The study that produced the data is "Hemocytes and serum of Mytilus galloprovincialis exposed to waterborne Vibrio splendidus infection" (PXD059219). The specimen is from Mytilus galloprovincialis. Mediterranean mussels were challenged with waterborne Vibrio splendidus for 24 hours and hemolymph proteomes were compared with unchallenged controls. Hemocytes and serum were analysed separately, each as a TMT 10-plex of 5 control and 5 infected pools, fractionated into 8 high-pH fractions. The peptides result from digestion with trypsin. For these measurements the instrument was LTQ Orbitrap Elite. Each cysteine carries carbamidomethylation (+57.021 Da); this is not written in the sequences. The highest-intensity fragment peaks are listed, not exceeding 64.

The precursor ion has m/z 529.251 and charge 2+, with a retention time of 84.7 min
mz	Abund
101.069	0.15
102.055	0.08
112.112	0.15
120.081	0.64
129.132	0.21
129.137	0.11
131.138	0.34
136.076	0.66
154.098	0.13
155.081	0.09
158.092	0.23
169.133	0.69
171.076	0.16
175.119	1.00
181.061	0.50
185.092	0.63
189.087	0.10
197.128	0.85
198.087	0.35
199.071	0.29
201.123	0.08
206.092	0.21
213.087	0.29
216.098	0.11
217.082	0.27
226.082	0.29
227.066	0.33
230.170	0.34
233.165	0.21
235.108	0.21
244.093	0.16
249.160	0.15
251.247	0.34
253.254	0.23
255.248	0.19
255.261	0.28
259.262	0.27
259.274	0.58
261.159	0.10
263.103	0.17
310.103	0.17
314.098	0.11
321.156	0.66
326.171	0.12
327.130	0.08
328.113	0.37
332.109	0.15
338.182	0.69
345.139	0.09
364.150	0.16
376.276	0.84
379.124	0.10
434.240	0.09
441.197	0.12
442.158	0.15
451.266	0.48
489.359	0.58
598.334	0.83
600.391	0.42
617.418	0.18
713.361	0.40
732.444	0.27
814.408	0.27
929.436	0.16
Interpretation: QDTDFIYR
Match confidence: high, 99%
Other contenders: none close
Calculated monoisotopic mass: 1056.4876 Da
Explained intensity: 42%
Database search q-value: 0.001
Measured neutral mass: 1056.487 Da
Order taken from the database: none
Assigned peaks: 101.069: a1; 120.081: immonium F; 136.076: immonium Y; 158.092: y1-NH3; 175.119: y1; 216.098: a2; 226.082: b2-H2O; 227.066: b2-NH3; 244.093: b2; 314.098: internal DTD-H2O; 321.156: y2-NH3; 327.130: b3-H2O; 328.113: b3-NH3; 332.109: internal DTD; 338.182: y2; 345.139: b3; 364.150: internal TDF; 434.240: y3-NH3; 442.158: b4-H2O; 451.266: y3; 598.334: y4; 713.361: y5; 814.408: y6; 929.436: y7